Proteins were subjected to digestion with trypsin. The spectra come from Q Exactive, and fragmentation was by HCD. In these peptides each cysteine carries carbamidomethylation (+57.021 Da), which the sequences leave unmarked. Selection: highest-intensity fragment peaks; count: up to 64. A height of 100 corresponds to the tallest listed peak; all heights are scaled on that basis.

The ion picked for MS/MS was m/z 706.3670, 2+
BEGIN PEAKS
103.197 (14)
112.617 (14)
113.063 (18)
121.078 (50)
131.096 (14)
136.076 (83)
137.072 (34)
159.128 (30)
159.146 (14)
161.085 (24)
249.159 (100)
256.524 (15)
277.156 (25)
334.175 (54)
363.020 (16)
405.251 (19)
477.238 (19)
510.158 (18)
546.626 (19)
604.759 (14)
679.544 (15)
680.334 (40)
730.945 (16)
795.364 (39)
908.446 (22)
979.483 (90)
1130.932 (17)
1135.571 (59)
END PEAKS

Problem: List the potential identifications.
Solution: YIGVALDFSPSSR
Chance of being right: 99%

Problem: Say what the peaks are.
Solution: imm Y = 136.076 | a2 = 249.159 | b2 = 277.156 | b3 = 334.175 | y6 = 680.334 | y7 = 795.364 | y8 = 908.446 | y9 = 979.483 | y11 = 1135.571

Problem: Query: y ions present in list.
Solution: y6, y7, y8, y9 and y11.

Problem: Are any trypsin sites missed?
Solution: No missed sites.

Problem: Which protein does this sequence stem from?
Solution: UspA domain-containing protein (LOC112272951, A9U0C0), residues 6 to 18.

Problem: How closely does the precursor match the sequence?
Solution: Compared with the calculated m/z (706.3644), the error amounts to +3.6 ppm.